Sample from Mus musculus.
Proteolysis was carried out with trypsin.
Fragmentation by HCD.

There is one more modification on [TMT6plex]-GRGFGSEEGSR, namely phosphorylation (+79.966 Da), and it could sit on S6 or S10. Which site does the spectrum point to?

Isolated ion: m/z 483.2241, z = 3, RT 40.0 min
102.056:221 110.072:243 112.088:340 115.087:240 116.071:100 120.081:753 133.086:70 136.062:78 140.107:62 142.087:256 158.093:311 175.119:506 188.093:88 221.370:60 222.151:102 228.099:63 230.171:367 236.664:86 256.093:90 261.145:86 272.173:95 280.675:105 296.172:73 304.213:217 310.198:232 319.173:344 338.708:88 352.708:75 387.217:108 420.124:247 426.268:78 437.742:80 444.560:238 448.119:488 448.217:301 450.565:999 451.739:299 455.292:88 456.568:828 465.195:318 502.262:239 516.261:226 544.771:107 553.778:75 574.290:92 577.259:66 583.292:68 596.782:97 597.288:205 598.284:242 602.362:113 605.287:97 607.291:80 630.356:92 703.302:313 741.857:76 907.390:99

The modification must be on S6, not on S10, to fit y3 at 319.173, y4 at 448.217 and y5 at 577.259. S6 carries the modification: [TMT6plex]-GRGFGS[Phospho]EEGSR.

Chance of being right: 0.99
Fragment ions:
imm E: 102.056
imm R-NH3: 112.088
imm F: 120.081
y1-NH3: 158.093
y1: 175.119
b2++: 222.151
whole tag: 230.171
y3: 319.173
b5++: 352.708
b6-H3PO4++: 387.217
b2-NH3: 426.268
y4: 448.217
precursor-H3PO4+++: 450.565
b7-H3PO4++: 451.739
b8-H3PO4++: 516.261
b9-H3PO4++: 544.771
y5: 577.259
b4-NH3: 630.356
y7-H3PO4: 703.302
y9-H3PO4: 907.390